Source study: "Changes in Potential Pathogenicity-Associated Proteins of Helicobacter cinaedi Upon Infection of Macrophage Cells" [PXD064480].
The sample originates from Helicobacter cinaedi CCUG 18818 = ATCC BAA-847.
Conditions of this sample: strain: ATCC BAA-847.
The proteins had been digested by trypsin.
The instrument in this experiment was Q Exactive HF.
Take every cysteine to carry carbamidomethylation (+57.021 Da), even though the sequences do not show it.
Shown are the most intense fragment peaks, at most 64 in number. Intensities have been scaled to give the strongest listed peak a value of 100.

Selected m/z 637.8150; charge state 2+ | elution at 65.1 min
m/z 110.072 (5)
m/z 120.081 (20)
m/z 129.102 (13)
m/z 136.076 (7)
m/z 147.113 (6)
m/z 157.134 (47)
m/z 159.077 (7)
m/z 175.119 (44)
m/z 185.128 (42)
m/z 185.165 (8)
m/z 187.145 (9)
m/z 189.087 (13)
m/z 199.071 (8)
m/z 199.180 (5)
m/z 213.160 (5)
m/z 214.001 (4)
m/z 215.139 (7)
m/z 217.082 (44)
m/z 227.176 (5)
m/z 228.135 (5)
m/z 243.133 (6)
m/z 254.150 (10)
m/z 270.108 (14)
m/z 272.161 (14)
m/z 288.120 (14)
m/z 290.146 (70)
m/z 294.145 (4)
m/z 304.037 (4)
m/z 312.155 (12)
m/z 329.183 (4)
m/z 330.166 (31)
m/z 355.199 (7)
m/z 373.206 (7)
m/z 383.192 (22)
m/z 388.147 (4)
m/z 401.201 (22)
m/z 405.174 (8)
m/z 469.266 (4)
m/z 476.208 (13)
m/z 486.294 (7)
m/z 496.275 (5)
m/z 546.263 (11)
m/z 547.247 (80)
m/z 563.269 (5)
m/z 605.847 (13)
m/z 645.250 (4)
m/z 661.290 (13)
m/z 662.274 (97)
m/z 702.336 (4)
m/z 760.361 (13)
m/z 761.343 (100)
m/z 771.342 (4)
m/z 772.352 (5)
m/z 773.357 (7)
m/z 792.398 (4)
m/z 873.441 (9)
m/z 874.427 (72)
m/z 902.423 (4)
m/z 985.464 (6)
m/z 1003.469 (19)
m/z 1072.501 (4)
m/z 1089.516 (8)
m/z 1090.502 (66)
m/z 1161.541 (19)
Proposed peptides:
1. LASELVDAAN[Deamidated]DR | secure
Share of listed intensity explained: 81%
Source protein: Small ribosomal subunit protein uS7 (rpsG, A0AAI8MPA9)
Residues: 119-130
Observed mass: 1273.615 Da
Residues whose order the peaks leave open: none
Fragment assignments: a2 at 157.134 | int AS at 159.077 | y1 at 175.119 | b2 at 185.128 | int LV-CO at 185.165 | int SE-CO at 189.087 | int SE-H2O at 199.071 | int LV at 213.160 | int EL-CO at 215.139 | int SE at 217.082 | int EL at 243.133 | b3-H2O at 254.150 | int ASE-H2O at 270.108 | b3 at 272.161 | int ASE at 288.120 | y2 at 290.146 | int SEL-H2O at 312.155 | int SEL at 330.166 | a4 at 373.206 | b4-H2O at 383.192 | y3-NH3 at 388.147 | b4 at 401.201 | y3 at 405.174 | y4 at 476.208 | b5-H2O at 496.275 | y5 at 547.247 | y6-NH3 at 645.250 | y6 at 662.274 | y7 at 761.343 | y8 at 874.427 | y9 at 1003.469 | y10-H2O at 1072.501 | y10 at 1090.502 | y11 at 1161.541